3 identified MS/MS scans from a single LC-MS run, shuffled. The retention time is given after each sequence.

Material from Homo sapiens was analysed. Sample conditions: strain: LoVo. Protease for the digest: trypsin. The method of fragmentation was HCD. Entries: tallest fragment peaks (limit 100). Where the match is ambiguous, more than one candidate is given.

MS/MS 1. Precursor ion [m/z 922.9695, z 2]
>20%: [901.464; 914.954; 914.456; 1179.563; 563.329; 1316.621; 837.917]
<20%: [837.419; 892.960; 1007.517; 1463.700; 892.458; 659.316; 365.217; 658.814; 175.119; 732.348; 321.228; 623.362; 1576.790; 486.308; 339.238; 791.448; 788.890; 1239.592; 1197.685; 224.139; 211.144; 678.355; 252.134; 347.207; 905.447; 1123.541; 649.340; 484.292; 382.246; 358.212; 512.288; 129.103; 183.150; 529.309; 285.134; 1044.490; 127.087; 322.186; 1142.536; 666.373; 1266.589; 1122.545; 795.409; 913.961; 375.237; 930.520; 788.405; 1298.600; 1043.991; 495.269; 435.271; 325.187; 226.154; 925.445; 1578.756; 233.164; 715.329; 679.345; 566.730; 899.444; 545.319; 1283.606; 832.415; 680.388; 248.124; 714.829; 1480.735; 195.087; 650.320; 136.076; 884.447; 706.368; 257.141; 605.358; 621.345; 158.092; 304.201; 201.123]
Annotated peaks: {"y1": 175.119, "y2": 322.186, "y3": 435.271, "y4": 563.329, "y5": 678.355, "y6": 791.448, "y8": 1007.517, "y9": 1122.545, "y10": 1179.563, "y11": 1316.621, "y11++": 658.814, "y12": 1463.700, "y12++": 732.348, "y13": 1576.790, "y13++": 788.890, "y14++": 837.419, "b3": 382.246, "b4": 529.309, "b5": 666.373, "b8": 925.445, "y1-NH3": 158.092, "y4-H2O": 545.319, "y11-H2O": 1298.600, "b2-NH3": 252.134, "b3-NH3": 365.217, "b4-NH3": 512.288, "b5-NH3": 649.340, "b6-NH3": 706.368, "precursor-H2O++": 913.961, "precursor-NH3++": 914.456, "int PL-CO": 183.150, "int HG": 195.087, "int PL": 211.144, "int FH-CO": 257.141, "int FH": 285.134, "int PLF": 358.212, "int PLFH": 495.269, "y11++ 13C": 659.316, "y14++ 13C": 837.917, "precursor-NH3++ 13C": 914.954}
Top candidate: (+43.01)-KPLFHGDSEIDQLFR [0.99]
RT (min): 130.5

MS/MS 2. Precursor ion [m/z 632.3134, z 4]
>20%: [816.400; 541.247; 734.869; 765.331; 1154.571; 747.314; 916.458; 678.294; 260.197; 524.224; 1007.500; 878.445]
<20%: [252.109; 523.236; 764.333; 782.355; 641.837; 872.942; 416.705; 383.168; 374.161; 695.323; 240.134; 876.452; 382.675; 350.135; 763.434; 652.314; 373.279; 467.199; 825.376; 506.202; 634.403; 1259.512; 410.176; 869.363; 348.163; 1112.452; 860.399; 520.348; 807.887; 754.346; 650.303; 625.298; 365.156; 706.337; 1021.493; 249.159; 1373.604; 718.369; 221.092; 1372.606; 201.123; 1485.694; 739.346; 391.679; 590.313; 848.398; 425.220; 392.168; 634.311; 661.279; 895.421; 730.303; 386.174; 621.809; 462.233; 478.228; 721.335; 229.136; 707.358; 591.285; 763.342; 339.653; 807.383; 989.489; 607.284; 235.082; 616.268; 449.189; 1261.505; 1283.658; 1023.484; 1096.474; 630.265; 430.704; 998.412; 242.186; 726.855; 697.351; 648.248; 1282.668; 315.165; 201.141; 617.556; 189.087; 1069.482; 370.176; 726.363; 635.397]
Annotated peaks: {"y2": 260.197, "y3": 373.279, "y4": 520.348, "y6": 763.434, "y8": 1007.500, "y9": 1154.571, "y10": 1282.668, "y10++": 641.837, "y12++": 734.869, "y13++": 816.400, "y14++": 872.942, "y15++": 916.458, "b2": 252.109, "b4": 410.176, "b5": 467.199, "b6": 524.224, "b7": 695.323, "b7++": 348.163, "b8": 782.355, "b8++": 391.679, "y2-H2O": 242.186, "y8-H2O": 989.489, "y11-H2O++": 697.351, "y12-NH3++": 726.363, "y13-NH3++": 807.887, "b2-NH3": 235.082, "b4-H2O": 392.168, "b5-H2O": 449.189, "b7-NH3": 678.294, "b7-NH3++": 339.653, "b8-NH3": 765.331, "b8-H2O++": 382.675, "b8-NH3++": 383.168, "int SI": 201.123, "int YG": 221.092, "int GEK": 315.165, "int YGE": 350.135, "int GEKF": 462.233, "int YGEK": 478.228}
Top candidate: HNGTGGK(+43.01)SIYGEKFEDENFILK [0.99]
RT (min): 91.2

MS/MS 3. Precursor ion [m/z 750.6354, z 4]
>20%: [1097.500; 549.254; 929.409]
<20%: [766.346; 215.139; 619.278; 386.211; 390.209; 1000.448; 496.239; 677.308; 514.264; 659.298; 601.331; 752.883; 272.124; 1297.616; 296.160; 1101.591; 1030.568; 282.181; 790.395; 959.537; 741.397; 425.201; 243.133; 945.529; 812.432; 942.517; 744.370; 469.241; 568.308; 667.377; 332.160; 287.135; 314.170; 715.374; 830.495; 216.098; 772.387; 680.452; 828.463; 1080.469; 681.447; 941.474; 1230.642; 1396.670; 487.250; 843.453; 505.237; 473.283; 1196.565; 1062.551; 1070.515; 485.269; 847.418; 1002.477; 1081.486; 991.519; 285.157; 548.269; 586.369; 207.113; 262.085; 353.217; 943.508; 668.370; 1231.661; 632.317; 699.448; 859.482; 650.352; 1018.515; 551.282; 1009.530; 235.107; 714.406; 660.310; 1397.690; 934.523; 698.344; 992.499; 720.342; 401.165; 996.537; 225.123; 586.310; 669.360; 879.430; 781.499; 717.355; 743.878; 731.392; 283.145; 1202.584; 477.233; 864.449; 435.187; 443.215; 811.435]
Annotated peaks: {"y3": 390.209, "y4": 505.237, "y5": 619.278, "y6": 766.346, "y7": 929.409, "y8": 1000.448, "y9": 1097.500, "y9++": 549.254, "y10": 1196.565, "y11": 1297.616, "y12": 1396.670, "b2": 243.133, "b3": 314.170, "b4": 443.215, "b6": 677.308, "b7": 790.395, "b8": 847.418, "b9": 1018.515, "b14++": 752.883, "y9-NH3": 1080.469, "b2-H2O": 225.123, "b3-H2O": 296.160, "b4-H2O": 425.201, "b5-H2O": 496.239, "b6-H2O": 659.298, "b7-H2O": 772.387, "b10-H2O++": 551.282, "b14-H2O++": 743.878, "b14-NH3++": 744.370, "a2": 215.139, "int AY-CO": 207.113, "int TN": 216.098, "int AY": 235.107, "int AEA": 272.124, "int NAV": 285.157, "int TNA": 287.135, "int PAY": 332.160, "int AEAY": 435.187, "int EAYL": 477.233}
Top candidate: EIAEAYLGK(+43.01)TVTNAVVTVPAYFNDSQR [0.99]
RT (min): 208.6